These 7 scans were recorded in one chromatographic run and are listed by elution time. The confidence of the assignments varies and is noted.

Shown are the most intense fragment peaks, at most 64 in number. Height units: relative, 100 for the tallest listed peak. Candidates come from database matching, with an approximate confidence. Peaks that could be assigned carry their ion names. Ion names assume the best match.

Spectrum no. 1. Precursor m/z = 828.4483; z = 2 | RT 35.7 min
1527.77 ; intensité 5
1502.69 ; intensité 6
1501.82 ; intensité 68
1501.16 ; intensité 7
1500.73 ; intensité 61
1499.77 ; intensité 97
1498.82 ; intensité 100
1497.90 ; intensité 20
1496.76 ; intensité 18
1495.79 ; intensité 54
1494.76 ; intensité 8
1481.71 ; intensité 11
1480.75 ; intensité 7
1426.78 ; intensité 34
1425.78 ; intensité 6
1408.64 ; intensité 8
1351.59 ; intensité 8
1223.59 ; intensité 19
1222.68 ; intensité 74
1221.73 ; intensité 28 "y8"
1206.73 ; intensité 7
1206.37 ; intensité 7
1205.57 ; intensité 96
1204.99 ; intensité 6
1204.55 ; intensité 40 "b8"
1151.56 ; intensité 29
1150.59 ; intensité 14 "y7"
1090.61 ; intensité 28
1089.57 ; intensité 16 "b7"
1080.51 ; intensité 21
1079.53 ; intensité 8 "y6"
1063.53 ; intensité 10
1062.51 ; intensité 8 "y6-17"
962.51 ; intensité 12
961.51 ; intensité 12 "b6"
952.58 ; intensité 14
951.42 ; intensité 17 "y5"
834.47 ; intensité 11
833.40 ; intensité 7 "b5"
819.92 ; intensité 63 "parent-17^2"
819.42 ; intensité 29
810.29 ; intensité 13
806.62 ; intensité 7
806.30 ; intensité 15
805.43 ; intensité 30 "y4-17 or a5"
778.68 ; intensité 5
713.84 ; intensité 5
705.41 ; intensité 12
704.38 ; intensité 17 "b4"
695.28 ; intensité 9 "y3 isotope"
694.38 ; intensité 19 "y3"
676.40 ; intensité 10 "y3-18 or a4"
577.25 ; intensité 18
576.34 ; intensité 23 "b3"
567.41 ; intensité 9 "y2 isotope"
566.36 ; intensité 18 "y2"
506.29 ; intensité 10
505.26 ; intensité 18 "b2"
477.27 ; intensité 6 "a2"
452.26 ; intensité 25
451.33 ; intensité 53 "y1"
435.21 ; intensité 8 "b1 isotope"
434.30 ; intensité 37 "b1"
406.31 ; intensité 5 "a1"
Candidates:
  [TMTpro]-EAAQEQQDK[TMTpro] via the M+1 peak (very high, 99%)
Backbone bonds with an ion: 8 of 8; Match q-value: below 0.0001; Observed mass: 1654.882 Da (M+1 peak)

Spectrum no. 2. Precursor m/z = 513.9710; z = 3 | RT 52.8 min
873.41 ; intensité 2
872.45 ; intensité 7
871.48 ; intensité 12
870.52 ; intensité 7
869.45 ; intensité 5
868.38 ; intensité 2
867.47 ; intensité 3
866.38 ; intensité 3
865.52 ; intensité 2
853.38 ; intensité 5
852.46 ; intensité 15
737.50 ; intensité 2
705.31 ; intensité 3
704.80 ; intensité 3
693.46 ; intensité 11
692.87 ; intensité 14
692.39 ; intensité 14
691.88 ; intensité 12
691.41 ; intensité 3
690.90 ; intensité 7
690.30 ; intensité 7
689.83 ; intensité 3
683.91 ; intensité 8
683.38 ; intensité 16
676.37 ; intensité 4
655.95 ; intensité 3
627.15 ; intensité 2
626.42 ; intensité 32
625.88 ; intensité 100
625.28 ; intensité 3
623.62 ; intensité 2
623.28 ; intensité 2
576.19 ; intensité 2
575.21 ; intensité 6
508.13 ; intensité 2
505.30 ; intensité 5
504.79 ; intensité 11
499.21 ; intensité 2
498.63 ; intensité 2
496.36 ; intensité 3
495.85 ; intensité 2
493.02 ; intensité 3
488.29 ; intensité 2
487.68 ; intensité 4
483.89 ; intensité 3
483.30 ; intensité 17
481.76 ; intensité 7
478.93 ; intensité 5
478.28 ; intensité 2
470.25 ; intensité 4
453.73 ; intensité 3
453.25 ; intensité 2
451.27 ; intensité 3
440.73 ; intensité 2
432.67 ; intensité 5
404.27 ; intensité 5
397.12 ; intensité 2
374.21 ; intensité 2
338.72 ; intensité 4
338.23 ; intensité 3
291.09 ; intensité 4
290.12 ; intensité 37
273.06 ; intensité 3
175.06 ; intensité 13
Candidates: unidentified
Observed mass: 1538.891 Da

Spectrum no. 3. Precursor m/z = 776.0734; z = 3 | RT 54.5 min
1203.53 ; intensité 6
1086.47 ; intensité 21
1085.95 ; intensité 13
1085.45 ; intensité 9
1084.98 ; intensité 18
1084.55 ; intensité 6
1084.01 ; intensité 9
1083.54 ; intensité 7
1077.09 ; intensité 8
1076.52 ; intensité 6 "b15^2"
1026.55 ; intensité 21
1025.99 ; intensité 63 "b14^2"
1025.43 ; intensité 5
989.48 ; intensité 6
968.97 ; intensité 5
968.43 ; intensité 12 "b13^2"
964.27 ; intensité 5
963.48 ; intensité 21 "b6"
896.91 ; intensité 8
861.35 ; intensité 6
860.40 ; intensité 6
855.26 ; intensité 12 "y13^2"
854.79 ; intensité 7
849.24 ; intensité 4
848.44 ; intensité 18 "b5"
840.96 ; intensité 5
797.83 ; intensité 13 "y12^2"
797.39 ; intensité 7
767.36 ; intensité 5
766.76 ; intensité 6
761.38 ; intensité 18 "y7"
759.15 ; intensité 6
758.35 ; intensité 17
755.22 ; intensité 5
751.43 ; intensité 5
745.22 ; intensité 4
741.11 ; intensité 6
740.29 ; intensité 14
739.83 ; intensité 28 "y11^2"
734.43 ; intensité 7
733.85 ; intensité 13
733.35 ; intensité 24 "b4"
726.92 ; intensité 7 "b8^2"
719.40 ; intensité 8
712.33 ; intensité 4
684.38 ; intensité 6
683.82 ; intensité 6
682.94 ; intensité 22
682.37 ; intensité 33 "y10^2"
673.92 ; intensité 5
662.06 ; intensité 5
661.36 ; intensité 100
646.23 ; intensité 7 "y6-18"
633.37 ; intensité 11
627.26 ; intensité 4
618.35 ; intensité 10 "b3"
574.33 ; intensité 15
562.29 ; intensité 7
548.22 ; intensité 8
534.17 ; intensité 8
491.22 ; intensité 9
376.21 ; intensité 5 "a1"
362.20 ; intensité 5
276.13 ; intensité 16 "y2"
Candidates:
  [TMTpro]-VVDDN[Deamidated]DGK[TMTpro]LPTGDDTR (very high, 99%)
Backbone bonds with an ion: 9 of 15; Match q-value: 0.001; Observed mass: 2325.198 Da

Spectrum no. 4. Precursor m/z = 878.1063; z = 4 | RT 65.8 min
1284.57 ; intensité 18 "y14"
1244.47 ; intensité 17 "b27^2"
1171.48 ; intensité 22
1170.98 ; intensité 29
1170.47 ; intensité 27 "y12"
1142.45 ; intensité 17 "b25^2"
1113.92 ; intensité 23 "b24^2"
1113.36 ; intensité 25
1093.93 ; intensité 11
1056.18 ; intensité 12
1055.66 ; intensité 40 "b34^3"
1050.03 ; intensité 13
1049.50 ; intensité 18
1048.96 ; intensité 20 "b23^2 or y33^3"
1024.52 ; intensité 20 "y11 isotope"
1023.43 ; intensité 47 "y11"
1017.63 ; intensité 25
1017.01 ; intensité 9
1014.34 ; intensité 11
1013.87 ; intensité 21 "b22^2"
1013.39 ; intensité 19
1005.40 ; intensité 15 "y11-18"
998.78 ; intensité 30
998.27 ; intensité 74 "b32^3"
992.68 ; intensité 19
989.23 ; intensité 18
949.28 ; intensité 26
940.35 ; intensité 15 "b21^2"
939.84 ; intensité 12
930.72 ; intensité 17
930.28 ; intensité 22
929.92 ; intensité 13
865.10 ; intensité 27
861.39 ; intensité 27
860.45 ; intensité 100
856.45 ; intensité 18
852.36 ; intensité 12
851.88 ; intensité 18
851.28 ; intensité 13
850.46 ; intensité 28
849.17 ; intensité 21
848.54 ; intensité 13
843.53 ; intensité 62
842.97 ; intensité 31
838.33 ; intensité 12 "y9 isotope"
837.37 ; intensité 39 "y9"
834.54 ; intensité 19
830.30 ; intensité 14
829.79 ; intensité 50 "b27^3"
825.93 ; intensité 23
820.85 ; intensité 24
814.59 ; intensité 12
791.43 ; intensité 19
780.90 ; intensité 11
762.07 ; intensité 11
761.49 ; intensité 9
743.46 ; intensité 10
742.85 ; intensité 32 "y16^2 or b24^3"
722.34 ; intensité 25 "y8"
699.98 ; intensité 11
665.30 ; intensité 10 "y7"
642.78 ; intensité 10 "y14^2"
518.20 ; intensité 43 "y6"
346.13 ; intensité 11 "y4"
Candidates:
  GHGGGVDQGDHGQGGGFGEDGFAEGGFGEDGFGDGGGR (high, 90%)
Backbone bonds with an ion: 11 of 37; Observed mass: 3508.396 Da

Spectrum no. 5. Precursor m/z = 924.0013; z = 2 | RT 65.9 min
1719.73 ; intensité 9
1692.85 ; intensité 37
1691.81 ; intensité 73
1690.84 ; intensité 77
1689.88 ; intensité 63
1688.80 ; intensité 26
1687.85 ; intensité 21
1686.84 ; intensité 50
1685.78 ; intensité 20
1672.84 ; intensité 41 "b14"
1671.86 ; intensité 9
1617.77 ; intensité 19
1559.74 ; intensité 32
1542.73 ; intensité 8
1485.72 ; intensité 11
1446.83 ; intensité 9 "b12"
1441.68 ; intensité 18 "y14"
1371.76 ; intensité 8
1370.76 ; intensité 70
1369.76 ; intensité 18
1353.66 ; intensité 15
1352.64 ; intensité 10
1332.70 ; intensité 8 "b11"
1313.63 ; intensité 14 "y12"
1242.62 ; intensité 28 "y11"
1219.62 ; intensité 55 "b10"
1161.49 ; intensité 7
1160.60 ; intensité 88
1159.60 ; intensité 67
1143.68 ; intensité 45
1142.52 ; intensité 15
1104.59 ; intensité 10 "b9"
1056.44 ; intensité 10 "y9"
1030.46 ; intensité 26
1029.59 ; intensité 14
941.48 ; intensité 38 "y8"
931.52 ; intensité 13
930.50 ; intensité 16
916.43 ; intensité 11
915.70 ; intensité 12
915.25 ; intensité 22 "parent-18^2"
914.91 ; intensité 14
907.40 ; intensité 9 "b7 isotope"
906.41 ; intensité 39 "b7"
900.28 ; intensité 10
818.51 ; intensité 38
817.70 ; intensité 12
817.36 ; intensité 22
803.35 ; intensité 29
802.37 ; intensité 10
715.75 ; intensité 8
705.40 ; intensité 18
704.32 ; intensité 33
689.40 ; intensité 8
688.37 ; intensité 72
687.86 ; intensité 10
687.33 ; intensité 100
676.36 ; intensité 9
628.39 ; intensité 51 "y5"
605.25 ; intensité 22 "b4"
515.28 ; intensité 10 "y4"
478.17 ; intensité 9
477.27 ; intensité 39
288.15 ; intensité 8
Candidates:
  [TMTpro]-TGAASVDVVDLNPER (high, 85%)
  [TMTpro]-GDQVLINDGNVELR via the M+1 peak (very low, 5%)
More than one peptide fits the precursor and some of the fragments.
Backbone bonds with an ion: 10 of 14; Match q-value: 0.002; Observed mass: 1845.988 Da

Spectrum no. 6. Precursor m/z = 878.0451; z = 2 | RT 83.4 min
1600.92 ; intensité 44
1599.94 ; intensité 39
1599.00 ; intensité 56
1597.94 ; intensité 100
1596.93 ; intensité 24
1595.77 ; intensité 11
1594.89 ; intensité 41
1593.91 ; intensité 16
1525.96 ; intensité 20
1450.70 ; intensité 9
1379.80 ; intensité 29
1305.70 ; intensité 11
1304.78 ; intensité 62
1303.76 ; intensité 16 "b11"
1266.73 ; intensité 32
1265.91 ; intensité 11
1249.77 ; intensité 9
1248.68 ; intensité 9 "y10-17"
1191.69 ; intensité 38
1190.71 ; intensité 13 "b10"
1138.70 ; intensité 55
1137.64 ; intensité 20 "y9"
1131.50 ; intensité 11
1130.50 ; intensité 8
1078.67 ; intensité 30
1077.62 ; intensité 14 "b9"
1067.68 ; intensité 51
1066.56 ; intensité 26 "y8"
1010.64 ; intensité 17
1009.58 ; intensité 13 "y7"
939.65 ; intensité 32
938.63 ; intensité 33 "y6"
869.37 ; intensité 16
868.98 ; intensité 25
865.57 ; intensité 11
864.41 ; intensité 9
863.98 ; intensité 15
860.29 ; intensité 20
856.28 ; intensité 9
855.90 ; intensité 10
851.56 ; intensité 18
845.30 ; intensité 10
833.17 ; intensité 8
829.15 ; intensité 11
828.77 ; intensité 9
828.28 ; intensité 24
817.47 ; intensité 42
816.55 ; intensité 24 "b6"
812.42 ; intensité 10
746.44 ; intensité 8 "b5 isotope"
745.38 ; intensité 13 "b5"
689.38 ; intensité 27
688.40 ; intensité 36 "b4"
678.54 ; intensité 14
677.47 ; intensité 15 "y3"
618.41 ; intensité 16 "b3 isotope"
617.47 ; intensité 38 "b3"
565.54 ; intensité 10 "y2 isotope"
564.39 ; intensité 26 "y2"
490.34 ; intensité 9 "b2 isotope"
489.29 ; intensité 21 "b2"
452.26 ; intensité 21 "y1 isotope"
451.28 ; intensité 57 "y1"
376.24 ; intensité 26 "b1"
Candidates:
  [TMTpro]-ALQAGAGGFLLK[TMTpro] via the M+1 peak (very high, 99%)
Backbone bonds with an ion: 9 of 11; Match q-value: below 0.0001; Observed mass: 1754.076 Da (M+1 peak)

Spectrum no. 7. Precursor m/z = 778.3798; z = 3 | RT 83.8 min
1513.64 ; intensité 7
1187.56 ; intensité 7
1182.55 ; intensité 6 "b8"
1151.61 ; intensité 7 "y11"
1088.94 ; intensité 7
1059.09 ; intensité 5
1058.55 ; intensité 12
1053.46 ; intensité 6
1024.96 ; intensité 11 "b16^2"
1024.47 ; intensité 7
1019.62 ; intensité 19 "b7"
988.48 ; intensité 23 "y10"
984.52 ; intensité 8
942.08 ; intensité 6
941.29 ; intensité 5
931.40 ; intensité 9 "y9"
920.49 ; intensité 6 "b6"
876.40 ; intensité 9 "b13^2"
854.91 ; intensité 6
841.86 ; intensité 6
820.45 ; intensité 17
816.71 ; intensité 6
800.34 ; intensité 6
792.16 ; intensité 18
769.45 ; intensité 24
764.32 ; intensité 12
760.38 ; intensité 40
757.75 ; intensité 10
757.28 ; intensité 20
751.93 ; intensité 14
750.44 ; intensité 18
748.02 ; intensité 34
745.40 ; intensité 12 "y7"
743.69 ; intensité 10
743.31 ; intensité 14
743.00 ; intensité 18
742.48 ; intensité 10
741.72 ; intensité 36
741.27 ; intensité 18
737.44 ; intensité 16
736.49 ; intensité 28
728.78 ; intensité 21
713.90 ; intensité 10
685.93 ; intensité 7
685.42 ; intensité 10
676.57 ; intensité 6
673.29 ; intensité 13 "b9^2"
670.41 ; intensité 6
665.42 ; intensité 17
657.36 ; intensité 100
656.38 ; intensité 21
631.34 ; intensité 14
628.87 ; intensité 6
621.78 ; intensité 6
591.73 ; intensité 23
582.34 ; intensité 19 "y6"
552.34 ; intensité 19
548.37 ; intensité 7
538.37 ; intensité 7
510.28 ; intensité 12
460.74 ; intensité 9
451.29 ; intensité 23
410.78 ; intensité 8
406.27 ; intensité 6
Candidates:
  [TMTpro]-NSDADLVYYGGEYPQAGPL (high, 90%)
Backbone bonds with an ion: 8 of 18; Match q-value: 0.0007; Observed mass: 2332.118 Da; Termini: one end was not made by the enzyme

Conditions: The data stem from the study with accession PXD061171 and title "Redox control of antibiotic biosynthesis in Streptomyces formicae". The sample was obtained from Streptomyces formicae. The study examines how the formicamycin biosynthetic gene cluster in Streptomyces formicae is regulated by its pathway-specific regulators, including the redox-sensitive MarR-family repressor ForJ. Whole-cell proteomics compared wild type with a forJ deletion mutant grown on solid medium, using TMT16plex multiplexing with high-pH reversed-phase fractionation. Biomass from SFM agar (5 days, cellophane) lysed in SDS, chloroform/methanol precipitation, trypsin digestion in SDC, TMT16plex labelling, pooled, high-pH reversed-phase fractionation, LC-MS/MS on Orbitrap Eclipse. The sample: material: whole-cell biomass; medium: SFM agar; time: 5 days growth. Protease for the digest: trypsin. Spectra from Orbitrap Eclipse, fragmentation method CID. Fragment m/z values are accurate only to about 0.5.